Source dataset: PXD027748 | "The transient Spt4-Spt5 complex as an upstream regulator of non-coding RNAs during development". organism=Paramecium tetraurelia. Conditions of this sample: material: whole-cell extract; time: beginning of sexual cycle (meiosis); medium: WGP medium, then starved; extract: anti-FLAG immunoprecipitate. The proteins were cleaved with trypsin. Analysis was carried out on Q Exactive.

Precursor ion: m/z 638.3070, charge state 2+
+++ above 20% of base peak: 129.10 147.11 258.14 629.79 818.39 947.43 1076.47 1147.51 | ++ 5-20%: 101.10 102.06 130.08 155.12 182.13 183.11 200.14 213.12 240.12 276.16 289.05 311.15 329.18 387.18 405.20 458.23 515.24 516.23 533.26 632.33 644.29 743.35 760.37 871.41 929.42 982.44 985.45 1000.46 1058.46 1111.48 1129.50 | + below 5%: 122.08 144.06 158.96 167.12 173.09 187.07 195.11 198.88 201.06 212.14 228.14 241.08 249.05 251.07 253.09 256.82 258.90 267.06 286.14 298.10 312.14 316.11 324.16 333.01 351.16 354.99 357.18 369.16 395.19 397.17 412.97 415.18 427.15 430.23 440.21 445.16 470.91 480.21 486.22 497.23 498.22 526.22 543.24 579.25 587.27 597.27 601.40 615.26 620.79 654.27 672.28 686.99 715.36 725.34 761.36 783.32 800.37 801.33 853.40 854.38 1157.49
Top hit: KAEEGEVQEEK 99%
Calculated mass: 1274.5990 Da
Explained intensity: 72%
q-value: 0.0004
Measured neutral mass: 1274.599 Da
Order not shown by the fragments: none
Ions assigned: y1-H2O 129.10, y10 1147.51, y9 1076.47, y7 818.39, parent-NH3^2 629.79, y8 947.43, y1 147.11, b7 743.35, y2 276.16, b9 1000.46, b10 1129.50, y5 632.33, y4 533.26, b8 871.41, b6 644.29, b5 515.24, y9-H2O 1058.46, b2 200.14, y3 405.20, immonium E 102.06, b2-NH3 183.11, b3 329.18, y4-NH3 516.23, y8-H2O 929.42, b4 458.23, b10-H2O 1111.48, b2-H2O 182.13, b9-H2O 982.44, b4-H2O 440.21, b7-H2O 725.34, internal-VQ 228.14, a7 715.36, internal-EG 187.07, b5-H2O 497.23, b8-H2O 853.40, internal-EEG 316.11, internal-EVQ 357.18, y6 761.36, internal-GEV 286.14, internal-EGEV 415.18, internal-EEGE 445.16, internal-EEG-H2O 298.10, internal-EVQE 486.22, b5-NH3 498.22, y7-H2O 800.37, a4 430.23